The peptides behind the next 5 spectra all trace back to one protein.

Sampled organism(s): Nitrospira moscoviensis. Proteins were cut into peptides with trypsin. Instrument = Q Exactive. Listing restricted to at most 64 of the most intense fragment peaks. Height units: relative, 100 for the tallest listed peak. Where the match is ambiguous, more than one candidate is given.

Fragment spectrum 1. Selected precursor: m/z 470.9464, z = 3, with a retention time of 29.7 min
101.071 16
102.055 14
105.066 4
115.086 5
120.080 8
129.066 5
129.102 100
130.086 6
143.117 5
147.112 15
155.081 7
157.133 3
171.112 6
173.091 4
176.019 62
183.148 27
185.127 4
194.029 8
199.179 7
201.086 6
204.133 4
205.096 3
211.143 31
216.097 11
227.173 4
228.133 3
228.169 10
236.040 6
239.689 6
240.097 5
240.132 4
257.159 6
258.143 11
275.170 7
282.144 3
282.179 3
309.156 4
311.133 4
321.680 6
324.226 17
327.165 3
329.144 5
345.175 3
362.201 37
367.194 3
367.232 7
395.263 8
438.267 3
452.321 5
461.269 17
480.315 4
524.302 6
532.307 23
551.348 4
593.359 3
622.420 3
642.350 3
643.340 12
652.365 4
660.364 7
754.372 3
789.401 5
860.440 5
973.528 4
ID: VKPLLAEQAVSQK
Confidence: 99%
Identified fragments:
101.071 16 imm(Q)
102.055 14 imm(E)
105.066 4 ?
115.086 5 ?
120.080 8 ?
129.066 5 ?
129.102 100 y1-H2O+
130.086 6 y1-NH3+
143.117 5 ?
147.112 15 y1+
155.081 7 ?
157.133 3 ?
171.112 6 ?
173.091 4 y3-NH3++
176.019 62 ?
183.148 27 ?
185.127 4 ?
194.029 8 ?
199.179 7 ?
201.086 6 ?
204.133 4 ?
205.096 3 ?
211.143 31 b2-NH3+
216.097 11 ?
227.173 4 ?
228.133 3 ?
228.169 10 b2+
236.040 6 ?
239.689 6 ?
240.097 5 ?
240.132 4 ?
257.159 6 y2-H2O+
258.143 11 y2-NH3+
275.170 7 y2+
282.144 3 ?
282.179 3 ?
309.156 4 ?
311.133 4 int(AEQ-H2O)
321.680 6 y6-H2O++
324.226 17 int(PLL)
327.165 3 ?
329.144 5 int(AEQ)
345.175 3 y3-NH3+
362.201 37 y3+
367.194 3 ?
367.232 7 b7-H2O++
395.263 8 int(PLLA)
438.267 3 ?
452.321 5 int(KPLL)
461.269 17 y4+
480.315 4 ?
524.302 6 int(PLLAE)
532.307 23 y5+
551.348 4 ?
593.359 3 ?
622.420 3 b6+
642.350 3 y6-H2O+
643.340 12 y6-NH3+
652.365 4 int(PLLAEQ)
660.364 7 y6+
754.372 3 ?
789.401 5 y7+
860.440 5 y8+
973.528 4 y9+

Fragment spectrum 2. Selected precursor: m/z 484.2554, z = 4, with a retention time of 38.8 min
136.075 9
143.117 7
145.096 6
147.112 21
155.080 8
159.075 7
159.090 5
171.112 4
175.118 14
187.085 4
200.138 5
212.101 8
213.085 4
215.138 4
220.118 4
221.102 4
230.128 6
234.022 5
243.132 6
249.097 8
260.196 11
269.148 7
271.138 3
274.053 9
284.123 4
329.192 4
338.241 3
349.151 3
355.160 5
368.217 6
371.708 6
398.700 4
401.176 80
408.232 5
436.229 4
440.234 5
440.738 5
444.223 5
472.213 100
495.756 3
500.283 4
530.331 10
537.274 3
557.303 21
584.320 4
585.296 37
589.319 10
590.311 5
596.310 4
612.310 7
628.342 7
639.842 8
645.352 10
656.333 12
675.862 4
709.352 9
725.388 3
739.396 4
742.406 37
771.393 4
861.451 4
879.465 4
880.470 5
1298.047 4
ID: REDAIATGLQHPDAAQLK
Confidence: 99%
Identified fragments:
136.075 9 ?
143.117 7 int(GL-CO)
145.096 6 ?
147.112 21 y1+
155.080 8 ?
159.075 7 int(TG)
159.090 5 ?
171.112 4 int(GL)
175.118 14 ?
187.085 4 ?
200.138 5 ?
212.101 8 ?
213.085 4 int(PD)
215.138 4 ?
220.118 4 ?
221.102 4 ?
230.128 6 ?
234.022 5 ?
243.132 6 ?
249.097 8 ?
260.196 11 y2+
269.148 7 ?
271.138 3 int(AAQ)
274.053 9 ?
284.123 4 int(PDA)
329.192 4 ?
338.241 3 ?
349.151 3 ?
355.160 5 int(PDAA)
368.217 6 ?
371.708 6 y7++
398.700 4 b8-H2O++
401.176 80 b3+
408.232 5 ?
436.229 4 int(GLQH)
440.234 5 y8++
440.738 5 y8++ isotope
444.223 5 ?
472.213 100 b4+
495.756 3 y9-NH3++
500.283 4 ?
530.331 10 y5+
537.274 3 ?
557.303 21 a5+
584.320 4 ?
585.296 37 b5+
589.319 10 y11++
590.311 5 ?
596.310 4 ?
612.310 7 ?
628.342 7 a6+
639.842 8 y12++
645.352 10 y6+
656.333 12 b6+
675.862 4 ?
709.352 9 ?
725.388 3 ?
739.396 4 ?
742.406 37 y7+
771.393 4 ?
861.451 4 y8-H2O+
879.465 4 y8+
880.470 5 y8+ isotope
1298.047 4 ?

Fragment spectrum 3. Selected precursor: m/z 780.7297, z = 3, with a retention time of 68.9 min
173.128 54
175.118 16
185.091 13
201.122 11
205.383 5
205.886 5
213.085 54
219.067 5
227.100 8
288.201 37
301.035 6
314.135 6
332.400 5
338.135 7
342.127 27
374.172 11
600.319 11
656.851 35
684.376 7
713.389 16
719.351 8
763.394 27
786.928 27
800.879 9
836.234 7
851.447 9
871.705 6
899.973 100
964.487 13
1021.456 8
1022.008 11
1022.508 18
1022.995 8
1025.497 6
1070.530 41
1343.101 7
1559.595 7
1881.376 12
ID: TVPDEPEFIGQAEASRPVEIR
Confidence: 99%
Identified fragments:
173.128 54 a2+
175.118 16 y1+
185.091 13 int(PD-CO)
201.122 11 b2+
205.383 5 ?
205.886 5 ?
213.085 54 int(PD)
219.067 5 ?
227.100 8 int(EP)
288.201 37 y2+
301.035 6 ?
314.135 6 ?
332.400 5 ?
338.135 7 ?
342.127 27 int(PDE)
374.172 11 int(PEF)
600.319 11 ?
656.851 35 y12++
684.376 7 ?
713.389 16 y13++
719.351 8 ?
763.394 27 ?
786.928 27 y14++
800.879 9 ?
836.234 7 ?
851.447 9 y15++
871.705 6 ?
899.973 100 y16++
964.487 13 y17++
1021.456 8 ?
1022.008 11 y18++
1022.508 18 y18++ isotope
1022.995 8 ?
1025.497 6 ?
1070.530 41 y19++
1343.101 7 ?
1559.595 7 ?
1881.376 12 ?

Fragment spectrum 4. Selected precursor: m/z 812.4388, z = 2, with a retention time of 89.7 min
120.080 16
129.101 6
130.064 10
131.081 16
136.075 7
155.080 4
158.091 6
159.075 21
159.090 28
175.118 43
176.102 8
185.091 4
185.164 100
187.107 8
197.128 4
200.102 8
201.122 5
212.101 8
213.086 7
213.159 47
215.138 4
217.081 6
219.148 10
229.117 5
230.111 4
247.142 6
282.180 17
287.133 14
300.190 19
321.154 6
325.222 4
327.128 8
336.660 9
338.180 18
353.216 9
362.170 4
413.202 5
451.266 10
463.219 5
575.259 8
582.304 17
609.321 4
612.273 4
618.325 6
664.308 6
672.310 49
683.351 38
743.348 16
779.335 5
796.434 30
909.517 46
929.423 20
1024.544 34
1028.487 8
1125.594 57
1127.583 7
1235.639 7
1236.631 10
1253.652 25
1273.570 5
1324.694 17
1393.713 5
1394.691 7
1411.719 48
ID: LVSAQTDLLTMIYR
Confidence: 99%
Identified fragments:
120.080 16 ?
129.101 6 ?
130.064 10 ?
131.081 16 int(SA-CO)
136.075 7 imm(Y)
155.080 4 ?
158.091 6 y1-NH3+
159.075 21 int(SA)
159.090 28 ?
175.118 43 y1+
176.102 8 ?
185.091 4 ?
185.164 100 a2+
187.107 8 int(VS)
197.128 4 int(LT-H2O)
200.102 8 int(AQ)
201.122 5 int(DL-CO)
212.101 8 int(QT-H2O)
213.086 7 ?
213.159 47 b2+
215.138 4 int(LT)
217.081 6 int(TD)
219.148 10 ?
229.117 5 int(DL)
230.111 4 int(QT)
247.142 6 ?
282.180 17 b3-H2O+
287.133 14 int(SAQ)
300.190 19 b3+
321.154 6 y2-NH3+
325.222 4 ?
327.128 8 ?
336.660 9 ?
338.180 18 y2+
353.216 9 b4-H2O+
362.170 4 ?
413.202 5 ?
451.266 10 y3+
463.219 5 ?
575.259 8 ?
582.304 17 y4+
609.321 4 ?
612.273 4 ?
618.325 6 y10-H2O++
664.308 6 ?
672.310 49 ?
683.351 38 y5+
743.348 16 ?
779.335 5 ?
796.434 30 y6+
909.517 46 y7+
929.423 20 ?
1024.544 34 y8+
1028.487 8 ?
1125.594 57 y9+
1127.583 7 ?
1235.639 7 y10-H2O+
1236.631 10 y10-NH3+
1253.652 25 y10+
1273.570 5 ?
1324.694 17 y11+
1393.713 5 y12-H2O+
1394.691 7 y12-NH3+
1411.719 48 y12+

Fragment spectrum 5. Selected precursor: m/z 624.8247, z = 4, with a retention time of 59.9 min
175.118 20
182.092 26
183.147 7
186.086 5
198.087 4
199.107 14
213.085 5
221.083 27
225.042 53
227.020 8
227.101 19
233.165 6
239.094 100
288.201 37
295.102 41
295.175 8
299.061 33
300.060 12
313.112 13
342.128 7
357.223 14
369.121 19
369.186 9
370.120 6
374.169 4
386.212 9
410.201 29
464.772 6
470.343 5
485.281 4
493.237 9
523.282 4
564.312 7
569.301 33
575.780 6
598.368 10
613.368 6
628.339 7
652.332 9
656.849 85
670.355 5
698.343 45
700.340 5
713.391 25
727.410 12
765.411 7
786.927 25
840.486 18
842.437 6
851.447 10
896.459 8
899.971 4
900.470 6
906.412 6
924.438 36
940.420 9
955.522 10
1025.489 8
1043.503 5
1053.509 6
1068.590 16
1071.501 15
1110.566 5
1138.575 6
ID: RTVPDEPEFIGQAEASRPVEIR
Confidence: 99%
Identified fragments:
175.118 20 y1+
182.092 26 ?
183.147 7 ?
186.086 5 ?
198.087 4 ?
199.107 14 ?
213.085 5 ?
221.083 27 ?
225.042 53 ?
227.020 8 ?
227.101 19 ?
233.165 6 ?
239.094 100 ?
288.201 37 y2+
295.102 41 ?
295.175 8 ?
299.061 33 ?
300.060 12 ?
313.112 13 ?
342.128 7 int(PDE)
357.223 14 b3+
369.121 19 ?
369.186 9 ?
370.120 6 ?
374.169 4 int(PEF)
386.212 9 ?
410.201 29 ?
464.772 6 ?
470.343 5 ?
485.281 4 ?
493.237 9 ?
523.282 4 ?
564.312 7 y10++
569.301 33 b5+
575.780 6 ?
598.368 10 ?
613.368 6 y5+
628.339 7 y11++
652.332 9 ?
656.849 85 y12++
670.355 5 ?
698.343 45 b6+
700.340 5 ?
713.391 25 y13++
727.410 12 ?
765.411 7 ?
786.927 25 y14++
840.486 18 ?
842.437 6 y15-H2O++
851.447 10 y15++
896.459 8 ?
899.971 4 y16++
900.470 6 y16++ isotope
906.412 6 ?
924.438 36 b8+
940.420 9 ?
955.522 10 ?
1025.489 8 ?
1043.503 5 ?
1053.509 6 ?
1068.590 16 ?
1071.501 15 b9+
1110.566 5 ?
1138.575 6 ?

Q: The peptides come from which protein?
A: RND efflux system, membrane fusion protein (NITMOv2_0024, A0A0K2G6A9).

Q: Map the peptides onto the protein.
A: RTVPDEPEFIGQAEASRPVEIR (53-74), TVPDEPEFIGQAEASRPVEIR (54-74), VKPLLAEQAVSQK (134-146), LVSAQTDLLTMIYR (199-212), REDAIATGLQHPDAAQLK (231-248).

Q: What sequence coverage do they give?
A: The covered part amounts to 67 of 415 residues (16%).